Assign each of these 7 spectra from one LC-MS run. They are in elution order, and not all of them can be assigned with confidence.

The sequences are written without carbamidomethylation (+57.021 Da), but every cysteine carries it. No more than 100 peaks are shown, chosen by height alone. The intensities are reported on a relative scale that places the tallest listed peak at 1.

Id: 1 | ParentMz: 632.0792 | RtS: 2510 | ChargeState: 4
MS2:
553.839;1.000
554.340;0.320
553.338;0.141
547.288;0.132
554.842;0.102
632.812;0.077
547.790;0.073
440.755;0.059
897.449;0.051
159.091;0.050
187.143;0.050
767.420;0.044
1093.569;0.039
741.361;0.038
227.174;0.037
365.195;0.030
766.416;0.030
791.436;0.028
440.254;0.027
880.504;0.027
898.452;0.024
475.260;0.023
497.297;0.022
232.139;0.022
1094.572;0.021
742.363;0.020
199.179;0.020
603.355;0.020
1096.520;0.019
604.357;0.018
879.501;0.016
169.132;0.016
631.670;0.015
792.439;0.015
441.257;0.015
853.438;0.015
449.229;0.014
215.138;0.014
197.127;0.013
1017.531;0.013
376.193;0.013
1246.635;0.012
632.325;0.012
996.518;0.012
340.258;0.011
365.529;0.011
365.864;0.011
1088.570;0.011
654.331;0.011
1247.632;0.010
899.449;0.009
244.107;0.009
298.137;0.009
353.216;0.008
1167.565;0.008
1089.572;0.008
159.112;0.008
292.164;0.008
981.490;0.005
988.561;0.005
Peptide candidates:
1. TLQTHPLPEATGWPVGVSIGHDGR - good
Theoretical neutral mass: 2524.2823 Da; Cleavages seen: 11 of 23
Fragment assignments: y2 = 232.139 | y6 = 654.331 | y7 = 741.361 | y9 = 897.449 | y9(2+) = 449.229 | y10 = 996.518 | y11 = 1093.569 | y11(2+) = 547.288 | y11(3+) = 365.195 | b2 = 215.138 | b7 = 791.436 | b9 = 1017.531 | b10 = 1088.570 | b12 = 1246.635 | b2-18 = 197.127 | b23-17(2+) = 1167.565 | a2 = 187.143 | int PEA = 298.137 | int PVGV = 353.216 | immonium W = 159.091 | y11(3+) M+1 = 365.529 | y11(3+) M+2 = 365.864 | y11(2+) M+1 = 547.790 | y7 M+1 = 742.363 | b7 M+1 = 792.439 | y9 M+1 = 898.452 | y9 M+2 = 899.449 | b10 M+1 = 1089.572 | y11 M+1 = 1094.572 | b12 M+1 = 1247.632

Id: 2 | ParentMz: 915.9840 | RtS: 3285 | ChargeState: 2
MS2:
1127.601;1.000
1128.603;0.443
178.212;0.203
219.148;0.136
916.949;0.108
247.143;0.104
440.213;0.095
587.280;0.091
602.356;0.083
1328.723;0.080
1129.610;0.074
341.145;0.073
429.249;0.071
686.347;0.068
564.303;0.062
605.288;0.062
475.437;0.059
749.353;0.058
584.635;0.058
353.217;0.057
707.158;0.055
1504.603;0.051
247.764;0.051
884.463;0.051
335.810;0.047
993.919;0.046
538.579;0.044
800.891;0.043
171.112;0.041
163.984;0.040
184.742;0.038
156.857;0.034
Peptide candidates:
1. FVAGETVPEALDATAALR - tentative
Fragment assignments: y6 = 602.356 | y11 = 1127.601 | y11(2+) = 564.303 | b2 = 247.143 | b6 = 605.288 | b6-18 = 587.280 | b7-18 = 686.347 | a2 = 219.148 | int VA = 171.112 | y11 M+1 = 1128.603 | y11 M+2 = 1129.610

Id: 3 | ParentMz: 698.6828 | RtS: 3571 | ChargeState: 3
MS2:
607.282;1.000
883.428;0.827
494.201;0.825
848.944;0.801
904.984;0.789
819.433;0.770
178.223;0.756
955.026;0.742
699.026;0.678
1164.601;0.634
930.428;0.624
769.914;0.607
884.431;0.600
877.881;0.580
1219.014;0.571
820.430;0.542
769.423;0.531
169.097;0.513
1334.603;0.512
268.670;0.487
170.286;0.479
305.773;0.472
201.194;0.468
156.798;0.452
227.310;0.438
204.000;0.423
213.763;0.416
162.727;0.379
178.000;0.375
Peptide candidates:
1. VEFQSGGPGAPALYLLDGM(ox)R - tentative
Fragment assignments: y4 = 494.201 | y5 = 607.282 | y7 = 883.428 | y10 = 1164.601 | b10 = 930.428 | y7-64 = 819.433 | y7-64 M+1 = 820.430 | y7 M+1 = 884.431

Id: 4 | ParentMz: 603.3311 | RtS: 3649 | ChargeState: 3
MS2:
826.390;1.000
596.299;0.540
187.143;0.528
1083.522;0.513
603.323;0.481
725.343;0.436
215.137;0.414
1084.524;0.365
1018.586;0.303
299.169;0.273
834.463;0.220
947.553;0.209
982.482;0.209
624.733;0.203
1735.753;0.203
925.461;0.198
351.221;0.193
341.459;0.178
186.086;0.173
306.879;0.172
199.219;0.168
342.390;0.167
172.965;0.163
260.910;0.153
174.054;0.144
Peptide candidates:
1. TLIANLVTGVTEGYTQK - good
Theoretical neutral mass: 1806.9727 Da; Cleavages seen: 7 of 16
Fragment assignments: y5 = 596.299 | y6 = 725.343 | y7 = 826.390 | y8 = 925.461 | y9 = 982.482 | y10 = 1083.522 | b2 = 215.137 | a2 = 187.143 | int AN = 186.086 | int IAN = 299.169 | y10 M+1 = 1084.524

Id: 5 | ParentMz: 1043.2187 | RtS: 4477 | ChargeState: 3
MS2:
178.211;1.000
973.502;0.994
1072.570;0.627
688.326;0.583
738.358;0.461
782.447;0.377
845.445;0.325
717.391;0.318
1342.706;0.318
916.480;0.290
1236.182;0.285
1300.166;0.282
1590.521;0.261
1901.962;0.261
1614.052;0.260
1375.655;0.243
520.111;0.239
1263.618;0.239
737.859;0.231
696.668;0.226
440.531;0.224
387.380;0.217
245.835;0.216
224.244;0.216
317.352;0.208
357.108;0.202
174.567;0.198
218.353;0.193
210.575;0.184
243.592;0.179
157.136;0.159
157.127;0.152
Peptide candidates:
1. AAALDRLASDEFDVLVVGGGVVGAGAALDAATR - good
Theoretical neutral mass: 3126.6309 Da; Cleavages seen: 9 of 32
Fragment assignments: y7 = 717.391 | y9 = 845.445 | y10 = 916.480 | y11 = 973.502 | y12 = 1072.570 | y16 = 1342.706 | b8 = 782.447 | b13 = 1375.655 | b13(2+) = 688.326 | b14(2+) = 737.859

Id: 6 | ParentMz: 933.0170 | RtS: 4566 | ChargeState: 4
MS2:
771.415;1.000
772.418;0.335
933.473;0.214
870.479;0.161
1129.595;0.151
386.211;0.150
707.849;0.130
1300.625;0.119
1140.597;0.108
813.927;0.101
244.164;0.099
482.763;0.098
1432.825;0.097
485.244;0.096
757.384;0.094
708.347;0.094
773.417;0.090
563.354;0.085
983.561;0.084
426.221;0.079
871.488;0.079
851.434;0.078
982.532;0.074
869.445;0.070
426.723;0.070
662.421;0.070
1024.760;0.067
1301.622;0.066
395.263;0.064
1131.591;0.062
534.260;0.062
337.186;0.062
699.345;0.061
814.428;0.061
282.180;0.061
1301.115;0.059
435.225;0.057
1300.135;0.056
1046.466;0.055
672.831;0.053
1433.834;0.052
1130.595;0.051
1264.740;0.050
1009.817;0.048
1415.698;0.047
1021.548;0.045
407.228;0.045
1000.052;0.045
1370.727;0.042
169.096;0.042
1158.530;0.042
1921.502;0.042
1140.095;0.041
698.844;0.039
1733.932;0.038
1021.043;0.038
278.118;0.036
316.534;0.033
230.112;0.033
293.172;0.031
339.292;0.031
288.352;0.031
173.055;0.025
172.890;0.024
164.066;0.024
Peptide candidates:
1. LSFPSAHATSTTAAAVLLAQTTGVPAPALLVPPMALSR - tentative
Fragment assignments: y7 = 771.415 | y7(2+) = 386.211 | y8 = 870.479 | y9 = 983.561 | y12 = 1264.740 | y14 = 1432.825 | b15(2+) = 707.849 | b16(2+) = 757.384 | b17(2+) = 813.927 | b15-18(2+) = 698.844 | b24-18(2+) = 1140.095 | b24-17(2+) = 1140.597 | int PA = 169.096 | int QT = 230.112 | int PAL = 282.180 | int PAPA = 337.186 | int PALL = 395.263 | int PAPALL = 563.354 | b15-18(2+) M+1 = 699.345 | b15(2+) M+1 = 708.347 | y7 M+1 = 772.418 | y7 M+2 = 773.417 | b17(2+) M+1 = 814.428 | y8 M+1 = 871.488 | y14 M+1 = 1433.834

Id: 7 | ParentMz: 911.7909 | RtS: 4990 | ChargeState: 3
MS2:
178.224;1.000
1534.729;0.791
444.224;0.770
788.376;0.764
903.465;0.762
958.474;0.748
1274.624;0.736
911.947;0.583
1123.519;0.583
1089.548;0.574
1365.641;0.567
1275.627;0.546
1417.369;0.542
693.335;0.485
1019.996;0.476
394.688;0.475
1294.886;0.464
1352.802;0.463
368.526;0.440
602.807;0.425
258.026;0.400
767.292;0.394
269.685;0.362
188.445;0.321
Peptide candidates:
1. M(ox)VAGWQVVALQPYGGAWLNSWLDR - good
Theoretical neutral mass: 2732.3533 Da; Cleavages seen: 6 of 23
Fragment assignments: y7 = 903.465 | y8 = 1089.548 | y11 = 1274.624 | y13 = 1534.729 | b7 = 788.376 | b9 = 958.474 | y11 M+1 = 1275.627

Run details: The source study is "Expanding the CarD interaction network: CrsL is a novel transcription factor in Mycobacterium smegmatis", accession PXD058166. The analysed material came from Mycolicibacterium smegmatis. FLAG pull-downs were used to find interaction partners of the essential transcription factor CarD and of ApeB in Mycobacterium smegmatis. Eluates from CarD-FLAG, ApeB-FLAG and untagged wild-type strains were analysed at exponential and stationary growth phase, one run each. The sample: material: cells; genotype: ApeB-FLAG; treatment: anhydrotetracycline induction; dose: 10 ng/mL anhydrotetracycline; time: stationary phase (24 h); medium: Middlebrook 7H9 with 0.2% glycerol and 0.05% Tween 80; extract: anti-FLAG immunoprecipitation eluate. Protease: trypsin. Acquired on Orbitrap Fusion Lumos with HCD.